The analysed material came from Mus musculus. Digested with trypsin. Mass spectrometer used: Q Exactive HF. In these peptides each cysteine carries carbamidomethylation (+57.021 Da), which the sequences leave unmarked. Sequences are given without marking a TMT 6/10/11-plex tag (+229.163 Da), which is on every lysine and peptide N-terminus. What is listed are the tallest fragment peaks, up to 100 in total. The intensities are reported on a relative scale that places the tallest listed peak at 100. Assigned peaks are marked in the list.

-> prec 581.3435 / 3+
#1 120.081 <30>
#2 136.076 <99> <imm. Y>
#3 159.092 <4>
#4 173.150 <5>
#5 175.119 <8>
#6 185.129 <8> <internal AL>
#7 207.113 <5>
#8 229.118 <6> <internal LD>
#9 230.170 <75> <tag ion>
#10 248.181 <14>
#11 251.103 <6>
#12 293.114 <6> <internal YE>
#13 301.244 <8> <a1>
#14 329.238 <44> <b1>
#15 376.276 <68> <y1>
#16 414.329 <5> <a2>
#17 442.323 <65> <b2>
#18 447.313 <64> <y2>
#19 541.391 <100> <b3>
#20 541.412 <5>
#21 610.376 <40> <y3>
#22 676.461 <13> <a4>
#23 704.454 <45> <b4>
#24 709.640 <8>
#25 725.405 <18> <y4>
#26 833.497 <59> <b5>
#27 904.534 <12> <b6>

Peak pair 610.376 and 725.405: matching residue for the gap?
The two peaks differ by 115.029; this matches aspartate (D), residue mass 115.027.

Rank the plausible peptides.
* VLVYEALDYAK (confidence 99%)